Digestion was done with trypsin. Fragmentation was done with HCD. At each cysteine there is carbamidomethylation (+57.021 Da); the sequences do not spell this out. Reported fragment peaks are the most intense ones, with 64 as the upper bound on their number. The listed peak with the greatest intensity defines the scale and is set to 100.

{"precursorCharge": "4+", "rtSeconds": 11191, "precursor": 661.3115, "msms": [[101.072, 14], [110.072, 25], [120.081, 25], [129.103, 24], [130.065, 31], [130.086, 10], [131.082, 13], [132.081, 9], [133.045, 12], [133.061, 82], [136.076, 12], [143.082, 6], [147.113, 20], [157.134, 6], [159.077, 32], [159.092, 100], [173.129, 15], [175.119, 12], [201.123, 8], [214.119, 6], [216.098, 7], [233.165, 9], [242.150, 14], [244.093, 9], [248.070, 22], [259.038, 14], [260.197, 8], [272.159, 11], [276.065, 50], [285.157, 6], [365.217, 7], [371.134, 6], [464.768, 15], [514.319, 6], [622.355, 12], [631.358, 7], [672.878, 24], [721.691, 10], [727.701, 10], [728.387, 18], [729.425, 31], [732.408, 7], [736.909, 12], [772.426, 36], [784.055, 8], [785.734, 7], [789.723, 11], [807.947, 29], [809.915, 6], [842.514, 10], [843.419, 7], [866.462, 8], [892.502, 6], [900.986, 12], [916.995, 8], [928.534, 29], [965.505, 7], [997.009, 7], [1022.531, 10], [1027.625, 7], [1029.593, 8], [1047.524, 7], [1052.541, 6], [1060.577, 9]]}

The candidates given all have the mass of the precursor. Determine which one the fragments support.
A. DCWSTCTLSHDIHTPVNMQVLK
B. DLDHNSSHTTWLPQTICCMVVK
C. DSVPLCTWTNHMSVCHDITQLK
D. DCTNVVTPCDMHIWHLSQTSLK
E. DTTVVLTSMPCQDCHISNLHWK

Candidate A. A count of matched b and y ions gives 14 for A, 2 for B, 2 for C, 4 for D and 1 for E.

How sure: 99%
Peak assignments: 159.092 = immonium W | 276.065 = b2 | 928.534 = y8 | 110.072 = immonium H | 129.103 = y1-18 | 248.070 = a2 | 147.113 = y1 | 464.768 = y8^2 | 101.072 = immonium Q | 789.723 = y20^3 | 130.086 = y1-17 | 727.701 = y19^3 | 1029.593 = y9 | 916.995 = y16^2 | 260.197 = y2 | 866.462 = y15^2 | 1047.524 = y18^2 | 997.009 = y17^2 | 732.408 = y6 | 631.358 = y11-18^2 | 809.915 = y14^2